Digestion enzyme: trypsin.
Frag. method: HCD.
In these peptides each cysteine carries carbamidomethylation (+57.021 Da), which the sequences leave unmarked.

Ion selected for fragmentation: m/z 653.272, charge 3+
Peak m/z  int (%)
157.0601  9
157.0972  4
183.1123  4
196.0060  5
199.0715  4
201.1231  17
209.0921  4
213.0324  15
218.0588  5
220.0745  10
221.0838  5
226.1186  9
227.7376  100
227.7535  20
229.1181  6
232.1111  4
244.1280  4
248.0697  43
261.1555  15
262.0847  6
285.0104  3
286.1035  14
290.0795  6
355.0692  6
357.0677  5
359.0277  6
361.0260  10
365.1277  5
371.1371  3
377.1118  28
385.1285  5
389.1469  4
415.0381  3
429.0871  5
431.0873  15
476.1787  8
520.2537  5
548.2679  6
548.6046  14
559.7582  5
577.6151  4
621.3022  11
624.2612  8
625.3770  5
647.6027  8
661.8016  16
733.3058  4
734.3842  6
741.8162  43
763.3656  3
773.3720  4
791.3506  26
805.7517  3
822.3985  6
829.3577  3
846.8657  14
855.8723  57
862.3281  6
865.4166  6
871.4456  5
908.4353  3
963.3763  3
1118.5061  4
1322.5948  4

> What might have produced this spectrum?
SCEVCGFSCHITCVNK
Estimated probability: 0.99

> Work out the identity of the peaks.
855.8723  y14(2+)
248.0697  b2
741.8162  y12(2+)
377.1118  b3
791.3506  y13(2+)
201.1231  int(EV-CO)
661.8016  y11(2+)
261.1555  y2
846.8657  y14-H2O(2+)
621.3022  y5
220.0745  a2
624.2612  y15(3+)
476.1787  b4
290.0795  int(CE)
734.3842  y6
262.0847  int(TC)
229.1181  int(EV)
218.0588  int(CG)
365.1277  int(CGF)
520.2537  y4
871.4456  y7
385.1285  int(SCH)
559.7582  y9(2+)
733.3058  y12-NH3(2+)
1322.5948  y11
244.1280  y2-NH3
389.1469  int(CEV)
1118.5061  y9
371.1371  int(CEV-H2O)